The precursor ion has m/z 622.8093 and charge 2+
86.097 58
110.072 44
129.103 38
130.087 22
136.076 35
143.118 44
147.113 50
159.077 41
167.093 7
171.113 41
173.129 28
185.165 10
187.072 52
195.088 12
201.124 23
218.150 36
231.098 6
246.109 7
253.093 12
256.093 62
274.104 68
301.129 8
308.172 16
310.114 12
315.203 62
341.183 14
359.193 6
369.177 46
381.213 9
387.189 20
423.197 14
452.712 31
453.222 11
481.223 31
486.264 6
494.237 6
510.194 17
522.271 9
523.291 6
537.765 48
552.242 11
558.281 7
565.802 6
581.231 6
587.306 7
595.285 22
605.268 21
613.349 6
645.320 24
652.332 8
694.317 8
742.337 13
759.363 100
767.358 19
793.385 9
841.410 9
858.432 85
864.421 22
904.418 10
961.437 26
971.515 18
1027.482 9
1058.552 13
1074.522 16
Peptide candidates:
#1 DASLVNSNEPAK	99%
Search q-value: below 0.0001; Neutral mass: 1243.604 Da
Identified fragments: y7 = 759.36, y8 = 858.43, b3 = 274.10, b3-H2O = 256.09, y3 = 315.20, imm. L/I = 86.10, b2 = 187.07, y1 = 147.11, b4-H2O = 369.18, a2 = 159.08, y1-H2O = 129.10, y2 = 218.15, y6 = 645.32, y2-NH3 = 201.12, y1-NH3 = 130.09, b4 = 387.19, y9 = 971.52, y7-NH3 = 742.34, y10 = 1058.55, y8-NH3 = 841.41, a3 = 246.11, a4 = 359.19

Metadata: Source species: Photorhabdus laumondii. The digesting enzyme was trypsin. What were the spectra measured on? Q Exactive.